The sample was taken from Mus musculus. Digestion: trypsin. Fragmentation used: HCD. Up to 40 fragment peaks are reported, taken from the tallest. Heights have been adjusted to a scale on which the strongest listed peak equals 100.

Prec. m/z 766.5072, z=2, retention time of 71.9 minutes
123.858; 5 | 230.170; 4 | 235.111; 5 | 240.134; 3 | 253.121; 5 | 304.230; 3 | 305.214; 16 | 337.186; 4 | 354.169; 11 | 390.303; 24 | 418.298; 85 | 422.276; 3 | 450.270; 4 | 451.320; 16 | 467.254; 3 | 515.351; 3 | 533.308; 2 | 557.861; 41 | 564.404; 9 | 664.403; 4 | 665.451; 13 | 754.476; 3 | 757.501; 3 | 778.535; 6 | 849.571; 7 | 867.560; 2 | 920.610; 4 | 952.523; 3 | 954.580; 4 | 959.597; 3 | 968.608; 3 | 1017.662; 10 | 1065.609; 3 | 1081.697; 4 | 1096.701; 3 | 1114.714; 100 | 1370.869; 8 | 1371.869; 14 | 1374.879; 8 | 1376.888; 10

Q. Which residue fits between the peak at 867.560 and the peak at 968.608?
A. They sit 101.048 apart, and that matches threonine (T) (residue mass 101.048).

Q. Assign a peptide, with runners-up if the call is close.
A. [TMTpro]-LPPAALTLK[TMTpro]
Posterior probability: 0.99

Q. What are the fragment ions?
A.
- y8+, 1114.714
- b1+, 418.298
- y8++, 557.861
- a1+, 390.303
- y1+, 451.320
- whole tag, 305.214
- y3+, 665.451
- y7+, 1017.662
- y2+, 564.404
- y5+, 849.571
- y4+, 778.535
- int. PPAA, 337.186
- y6+, 920.610
- int. PPAAL, 450.270
- b8+, 1081.697
- y8-H2O+, 1096.701
- int. PAA, 240.134
- b5+, 754.476
- b7+, 968.608
- b2+, 515.351
- p-H2O++, 757.501
- b6+, 867.560

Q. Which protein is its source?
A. LYR motif-containing protein 2 (Lyrm2, Q8R033), residues 6 to 14.

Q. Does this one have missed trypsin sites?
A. Zero.

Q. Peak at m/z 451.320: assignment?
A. That peak, m/z 451.320, is y1+: the last residue (K), charge 1+.

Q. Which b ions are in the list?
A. b1, b2, b5, b6, b7 and b8.